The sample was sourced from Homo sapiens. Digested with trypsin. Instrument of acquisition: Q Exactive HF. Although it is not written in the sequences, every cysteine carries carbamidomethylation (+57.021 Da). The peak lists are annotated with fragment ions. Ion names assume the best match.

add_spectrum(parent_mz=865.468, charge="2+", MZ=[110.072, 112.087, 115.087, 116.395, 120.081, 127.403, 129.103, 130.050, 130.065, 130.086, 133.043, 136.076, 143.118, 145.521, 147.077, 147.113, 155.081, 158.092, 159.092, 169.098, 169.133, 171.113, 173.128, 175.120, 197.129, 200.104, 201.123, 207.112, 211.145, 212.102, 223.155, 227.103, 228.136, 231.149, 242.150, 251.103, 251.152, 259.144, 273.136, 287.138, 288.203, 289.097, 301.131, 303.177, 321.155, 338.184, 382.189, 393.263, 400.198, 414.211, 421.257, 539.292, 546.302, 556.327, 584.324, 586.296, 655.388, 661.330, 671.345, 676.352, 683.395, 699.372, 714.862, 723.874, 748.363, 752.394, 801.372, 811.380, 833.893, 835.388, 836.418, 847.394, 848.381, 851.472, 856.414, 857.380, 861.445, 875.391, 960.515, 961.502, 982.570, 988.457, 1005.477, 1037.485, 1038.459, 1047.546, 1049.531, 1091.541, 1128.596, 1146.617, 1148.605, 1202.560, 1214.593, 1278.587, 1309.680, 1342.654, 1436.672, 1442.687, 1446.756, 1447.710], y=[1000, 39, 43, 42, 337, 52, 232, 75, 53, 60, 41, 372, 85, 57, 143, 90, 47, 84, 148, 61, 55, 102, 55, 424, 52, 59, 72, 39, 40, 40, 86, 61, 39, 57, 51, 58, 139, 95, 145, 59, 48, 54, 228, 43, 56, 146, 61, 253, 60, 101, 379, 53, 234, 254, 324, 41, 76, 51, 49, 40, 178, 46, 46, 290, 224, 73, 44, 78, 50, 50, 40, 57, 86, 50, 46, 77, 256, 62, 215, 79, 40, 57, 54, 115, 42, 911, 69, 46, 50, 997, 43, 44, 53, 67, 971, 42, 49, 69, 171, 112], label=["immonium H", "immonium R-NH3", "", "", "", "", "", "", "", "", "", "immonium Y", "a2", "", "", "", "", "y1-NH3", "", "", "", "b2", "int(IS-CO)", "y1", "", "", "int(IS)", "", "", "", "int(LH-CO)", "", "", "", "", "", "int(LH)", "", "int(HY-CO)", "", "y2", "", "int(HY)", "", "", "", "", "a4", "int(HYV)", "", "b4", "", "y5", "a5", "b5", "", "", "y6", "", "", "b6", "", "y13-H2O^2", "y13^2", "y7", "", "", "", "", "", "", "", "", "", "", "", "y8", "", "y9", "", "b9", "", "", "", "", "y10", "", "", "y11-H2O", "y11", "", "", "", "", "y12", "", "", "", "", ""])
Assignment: GLLHYVSVISDNSGLR
Estimated confidence: 0.99
Alternative assignments: none found
Molecular formula: C76H124N22O24; Explained intensity: 64%; Cleavages seen: 12 of 15; Protein match: Laminin subunit alpha-3 (LAMA3, Q16787); Protein's organism: Homo sapiens; Neutral mass: 1728.921 Da; Cleavage: one end was not made by the enzyme; Stretches of unproven order: G1-L2, N12-G14